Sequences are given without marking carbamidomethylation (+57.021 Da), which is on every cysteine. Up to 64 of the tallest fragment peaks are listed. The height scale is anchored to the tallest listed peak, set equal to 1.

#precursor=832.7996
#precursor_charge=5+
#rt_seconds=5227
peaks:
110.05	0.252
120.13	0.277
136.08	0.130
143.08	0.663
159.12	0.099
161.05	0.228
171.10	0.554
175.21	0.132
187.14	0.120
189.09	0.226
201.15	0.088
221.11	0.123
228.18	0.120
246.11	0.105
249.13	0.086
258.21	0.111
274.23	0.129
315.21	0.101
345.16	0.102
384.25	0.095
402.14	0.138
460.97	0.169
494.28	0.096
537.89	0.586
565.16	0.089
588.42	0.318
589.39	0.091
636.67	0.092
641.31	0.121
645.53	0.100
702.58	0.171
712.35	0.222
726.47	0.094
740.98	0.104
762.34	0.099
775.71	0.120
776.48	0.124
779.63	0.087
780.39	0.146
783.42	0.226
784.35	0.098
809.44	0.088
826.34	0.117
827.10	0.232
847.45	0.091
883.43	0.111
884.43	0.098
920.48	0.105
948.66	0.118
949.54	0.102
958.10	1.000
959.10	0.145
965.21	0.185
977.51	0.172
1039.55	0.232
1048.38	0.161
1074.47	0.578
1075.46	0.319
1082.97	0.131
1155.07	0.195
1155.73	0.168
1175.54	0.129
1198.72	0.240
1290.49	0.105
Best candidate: VASGEAGGITQHIGAYHVETDNGMITFLDTPGHAAFTSMR (prob. 90%)
Error: +2.1 ppm; Explained intensity: 51%; Cleavages seen: 16 of 39; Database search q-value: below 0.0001; Neutral mass: 4158.962 Da
What each peak is:
* 143.08 = a2
* 537.89 = y10^2
* 1074.47 = y10
* 171.10 = b2
* 1075.46 = y10 M+1
* 588.42 = y11^2
* 120.13 = imm F
* 110.05 = imm H
* 1198.72 = b24^2
* 783.42 = y7
* 712.35 = y6
* 977.51 = y9
* 702.58 = y13^2
* 460.97 = y8^2
* 175.21 = y1
* 136.08 = imm Y
* 1175.54 = y11
* 641.31 = y5
* 948.66 = y17^2
* 883.43 = y24^3 or y16^2
* 258.21 = b3
* 1290.49 = y12
* 920.48 = y8
* 315.21 = b4
* 784.35 = y7 M+1
* 494.28 = y4

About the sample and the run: In terms of species, the sample is from Salmonella phage SPN3US. The sample: material: cells; medium: M9CA medium with glucose. Proteolytic enzyme: trypsin. Run on Orbitrap Fusion Lumos. Fragments were measured at unit resolution, so match them within 0.5 m/z.